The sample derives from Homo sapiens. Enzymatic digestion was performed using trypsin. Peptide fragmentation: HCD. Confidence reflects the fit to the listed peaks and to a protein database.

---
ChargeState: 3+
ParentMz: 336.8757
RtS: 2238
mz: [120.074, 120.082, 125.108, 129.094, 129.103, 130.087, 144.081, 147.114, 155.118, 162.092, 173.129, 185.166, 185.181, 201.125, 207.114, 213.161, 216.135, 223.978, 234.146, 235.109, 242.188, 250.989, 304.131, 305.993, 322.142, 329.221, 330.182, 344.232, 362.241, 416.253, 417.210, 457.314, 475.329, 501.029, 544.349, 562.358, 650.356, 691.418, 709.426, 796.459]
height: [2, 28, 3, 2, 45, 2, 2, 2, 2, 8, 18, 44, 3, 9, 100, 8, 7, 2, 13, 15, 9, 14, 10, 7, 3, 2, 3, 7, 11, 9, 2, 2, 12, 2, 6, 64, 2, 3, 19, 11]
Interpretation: VLSFSLKSK, confident
PTMs: none
Molecular formula: C47H81N11O13
Error: +3.7 ppm
Bond coverage: 7 of 8
Source protein: 2'-5'-oligoadenylate synthase 2 (OAS2, P29728)
Taxon: Homo sapiens
Observed mass: 1007.605 Da
Annotated peaks:
120.082 → imm(F)
129.103 → y1-H2O
130.087 → y1-NH3
147.114 → y1
173.129 → internal LS-CO
185.166 → a2
201.125 → internal LS
207.114 → internal SF-CO
213.161 → b2
216.135 → y2-H2O
234.146 → y2
235.109 → internal SF
242.188 → internal LK
304.131 → internal SFS-H2O
322.142 → internal SFS
329.221 → internal SLK
344.232 → y3-H2O
362.241 → y3
416.253 → internal SLKS
457.314 → y4-H2O
475.329 → y4
544.349 → y5-H2O
562.358 → y5
691.418 → y6-H2O
709.426 → y6
796.459 → y7